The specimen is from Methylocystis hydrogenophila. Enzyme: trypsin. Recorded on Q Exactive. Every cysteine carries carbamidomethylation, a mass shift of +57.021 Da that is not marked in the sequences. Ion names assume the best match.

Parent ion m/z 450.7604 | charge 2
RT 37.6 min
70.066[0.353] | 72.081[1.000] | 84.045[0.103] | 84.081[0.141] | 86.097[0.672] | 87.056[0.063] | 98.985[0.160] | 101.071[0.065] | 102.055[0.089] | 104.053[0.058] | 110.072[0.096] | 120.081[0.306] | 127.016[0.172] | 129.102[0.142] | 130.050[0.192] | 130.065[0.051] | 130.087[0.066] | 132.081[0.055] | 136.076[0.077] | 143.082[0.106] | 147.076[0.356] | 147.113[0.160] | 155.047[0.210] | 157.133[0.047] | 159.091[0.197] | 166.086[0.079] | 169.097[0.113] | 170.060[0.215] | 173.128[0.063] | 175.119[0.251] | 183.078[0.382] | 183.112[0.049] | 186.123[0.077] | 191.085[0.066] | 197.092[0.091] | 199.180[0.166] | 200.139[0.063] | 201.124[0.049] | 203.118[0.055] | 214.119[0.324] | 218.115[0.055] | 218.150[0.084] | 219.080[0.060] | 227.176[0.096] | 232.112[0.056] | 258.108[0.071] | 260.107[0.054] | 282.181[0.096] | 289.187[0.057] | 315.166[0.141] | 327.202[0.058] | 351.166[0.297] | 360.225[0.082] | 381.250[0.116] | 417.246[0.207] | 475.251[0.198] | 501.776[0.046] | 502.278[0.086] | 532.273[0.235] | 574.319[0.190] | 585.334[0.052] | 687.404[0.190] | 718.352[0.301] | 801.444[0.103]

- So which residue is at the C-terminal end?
  That is lysine (K).

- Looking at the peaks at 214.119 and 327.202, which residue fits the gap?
  Spacing 113.083 -> leucine or isoleucine (L/I), residue mass 113.084.

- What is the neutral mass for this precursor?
  899.506 Da; that is (m/z − 1.00728) times 2.

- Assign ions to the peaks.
  147.113 -> y1 +K, 218.150 -> y2 +A, 289.187 -> y3 +A, 360.225 -> y4 +A, 475.251 -> y5 +D, 574.319 -> y6 +V, 687.404 -> y7 +L, 801.444 -> y8 +N, 214.119 -> b2 +VN, 327.202 -> b3 +L, 129.102 -> y1-H2O, 130.087 -> y1-NH3, 200.139 -> y2-H2O, 201.124 -> y2-NH3, 197.092 -> b2-NH3, 186.123 -> a2, 258.108 -> internal DAA, 72.081 -> Imm-V, 84.081 -> Imm-K-NH3, 86.097 -> Imm-L/I, 87.056 -> Imm-N

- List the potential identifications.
    VNLVDAAAK, near certain, 99%

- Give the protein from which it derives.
  Uncharacterized protein (EHO51_12695, A0A3G8M698, Methylocystis rosea), residues 11 to 19.